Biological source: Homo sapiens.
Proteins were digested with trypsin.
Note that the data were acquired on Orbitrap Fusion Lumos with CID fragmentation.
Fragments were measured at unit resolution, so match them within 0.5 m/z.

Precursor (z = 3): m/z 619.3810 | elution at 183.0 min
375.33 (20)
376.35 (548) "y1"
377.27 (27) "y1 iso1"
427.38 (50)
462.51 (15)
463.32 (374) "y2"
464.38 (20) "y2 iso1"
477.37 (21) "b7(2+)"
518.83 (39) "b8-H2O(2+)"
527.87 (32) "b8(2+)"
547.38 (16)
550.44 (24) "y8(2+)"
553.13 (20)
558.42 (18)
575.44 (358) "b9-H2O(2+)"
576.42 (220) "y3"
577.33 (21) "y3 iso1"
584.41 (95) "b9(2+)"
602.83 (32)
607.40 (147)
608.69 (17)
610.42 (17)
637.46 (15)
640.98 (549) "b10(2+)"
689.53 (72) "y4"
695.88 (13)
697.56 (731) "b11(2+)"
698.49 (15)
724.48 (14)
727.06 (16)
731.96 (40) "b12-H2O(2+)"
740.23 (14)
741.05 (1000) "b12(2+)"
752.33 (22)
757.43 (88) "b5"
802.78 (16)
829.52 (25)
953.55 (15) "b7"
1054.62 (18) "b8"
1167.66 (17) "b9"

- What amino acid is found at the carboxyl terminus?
  K, that is, lysine.

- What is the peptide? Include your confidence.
  (+229.16)-GDNLQPVTLILSK(+229.16)
How sure: near certain

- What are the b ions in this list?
  b5, b7, b8, b9, b10, b11 and b12.

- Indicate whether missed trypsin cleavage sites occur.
  Missed sites: 0.

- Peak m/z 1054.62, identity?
  m/z 1054.62 represents b8, namely the first 8 residues (GDNLQPVT), charge 1+.